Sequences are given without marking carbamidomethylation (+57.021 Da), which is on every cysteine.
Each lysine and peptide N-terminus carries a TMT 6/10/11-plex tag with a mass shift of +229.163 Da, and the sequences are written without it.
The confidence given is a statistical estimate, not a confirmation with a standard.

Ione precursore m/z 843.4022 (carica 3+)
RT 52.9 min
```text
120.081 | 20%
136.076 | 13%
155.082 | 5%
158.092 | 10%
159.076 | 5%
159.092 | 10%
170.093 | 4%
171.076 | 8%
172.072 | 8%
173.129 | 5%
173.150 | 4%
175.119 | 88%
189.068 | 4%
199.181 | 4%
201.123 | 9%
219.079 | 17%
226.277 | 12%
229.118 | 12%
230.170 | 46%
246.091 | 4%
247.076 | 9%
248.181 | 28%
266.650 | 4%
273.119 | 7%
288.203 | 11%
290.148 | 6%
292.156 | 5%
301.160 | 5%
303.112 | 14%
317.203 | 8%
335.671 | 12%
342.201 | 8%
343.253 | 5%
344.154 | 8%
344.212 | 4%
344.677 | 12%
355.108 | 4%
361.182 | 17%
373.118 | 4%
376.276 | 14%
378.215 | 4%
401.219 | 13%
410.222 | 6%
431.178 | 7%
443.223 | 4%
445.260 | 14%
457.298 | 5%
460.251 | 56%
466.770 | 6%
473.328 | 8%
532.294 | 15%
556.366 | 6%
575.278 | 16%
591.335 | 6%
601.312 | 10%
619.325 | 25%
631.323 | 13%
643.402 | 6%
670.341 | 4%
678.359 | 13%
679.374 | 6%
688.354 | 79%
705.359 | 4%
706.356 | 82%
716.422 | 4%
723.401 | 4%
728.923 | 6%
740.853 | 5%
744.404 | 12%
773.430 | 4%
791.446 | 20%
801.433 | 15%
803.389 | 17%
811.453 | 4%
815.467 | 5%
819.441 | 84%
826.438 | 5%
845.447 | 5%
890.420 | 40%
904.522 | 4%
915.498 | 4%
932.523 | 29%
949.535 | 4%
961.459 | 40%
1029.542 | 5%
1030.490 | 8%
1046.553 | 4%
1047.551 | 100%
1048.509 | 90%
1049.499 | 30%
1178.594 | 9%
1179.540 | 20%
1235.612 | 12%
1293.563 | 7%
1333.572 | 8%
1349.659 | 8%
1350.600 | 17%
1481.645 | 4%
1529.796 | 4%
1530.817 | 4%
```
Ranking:
* SQSSSLLDMGNMSASDLDVADR (fairly confident, 90%)
Molecular formula: C98[13C]4H171N28[15N]O41S2 | Calculated mass: 2527.1733 Da | Bonds covered: 19 of 21 | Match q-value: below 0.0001 | Source protein: Exocyst complex component 1 (EXOC1, Q9NV70) | Position in protein: 487-508 | Species: Homo sapiens | Observed mass: 2527.185 Da | Residues the ladder does not order: M12-S13, D16-L17
Interpreted peaks: 158.09: y1-17; 159.08: int(SA); 172.07: int(GN); 173.13: int(SL-28); 175.12: y1; 189.07: int(MG); 201.12: int(SL); 219.08: int(MS); 229.12: int(LD); 230.17: tag ion; 246.09: int(NM); 247.08: int(DM); 273.12: y2-17; 290.15: y2; 303.11: int(MGN); 317.20: b1; 342.20: int(LLD); 344.15: y3-17; 361.18: y3; 431.18: int(SDLD); 443.22: y4-17; 445.26: b2; 460.25: y4; 532.29: b3; 575.28: y5; 601.31: b4-18; 619.33: b4; 678.36: a5; 706.36: b5; 791.45: a6; 801.43: b6-18; 803.39: y7; 819.44: b6; 890.42: y8; 915.50: b7-17; 932.52: b7; 961.46: y9; 1029.54: b8-18; 1030.49: y10-18; 1047.55: b8; 1178.59: b9; 1179.54: y11; 1235.61: b10; 1293.56: y12; 1333.57: y13-17; 1349.66: b11; 1350.60: y13; 1481.65: y14

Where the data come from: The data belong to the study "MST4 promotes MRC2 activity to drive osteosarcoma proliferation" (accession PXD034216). The sample analysed here came from Homo sapiens. The sample: strain: SaOS-2; material: osteosarcoma cells; tmt mix: MST4 overexpression and empty vector control, three replicates each. Proteins were subjected to digestion with trypsin. How were the spectra acquired? On Orbitrap Fusion, using HCD.